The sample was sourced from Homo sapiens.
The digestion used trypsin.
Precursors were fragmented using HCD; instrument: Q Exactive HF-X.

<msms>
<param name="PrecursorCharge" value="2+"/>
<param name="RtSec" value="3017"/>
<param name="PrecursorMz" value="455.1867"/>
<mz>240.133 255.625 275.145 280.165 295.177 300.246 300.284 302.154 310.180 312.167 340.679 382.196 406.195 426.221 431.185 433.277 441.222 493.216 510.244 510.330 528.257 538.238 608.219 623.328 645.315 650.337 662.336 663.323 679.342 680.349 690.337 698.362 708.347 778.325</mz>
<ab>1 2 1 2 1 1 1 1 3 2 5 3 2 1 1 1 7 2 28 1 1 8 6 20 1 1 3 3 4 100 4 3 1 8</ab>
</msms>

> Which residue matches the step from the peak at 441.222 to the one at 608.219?
The gap is 166.997, which matches serine (S) with phosphorylation, residue mass 166.998.

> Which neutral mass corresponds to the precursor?
With 1.00728 as the proton mass, (m/z − 1.00728) × 2 = 908.359 Da.

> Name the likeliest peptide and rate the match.
MGLS(+79.97)MER(+6.02)
Probability correct: 99%

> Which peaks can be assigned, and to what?
255.625 y4-H3PO4++; 302.154 b3; 310.180 y2; 312.167 y5-H3PO4++; 340.679 y6-H3PO4++; 406.195 precursor-H3PO4++; 441.222 y3; 510.244 y4-H3PO4; 608.219 y4; 623.328 y5-H3PO4; 680.349 y6-H3PO4; 778.325 y6

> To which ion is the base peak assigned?
The peak at m/z 680.349 is y6-H3PO4: the last 6 residues (GLSMER), charge 1+ after loss of phosphoric acid.

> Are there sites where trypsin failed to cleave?
None were missed.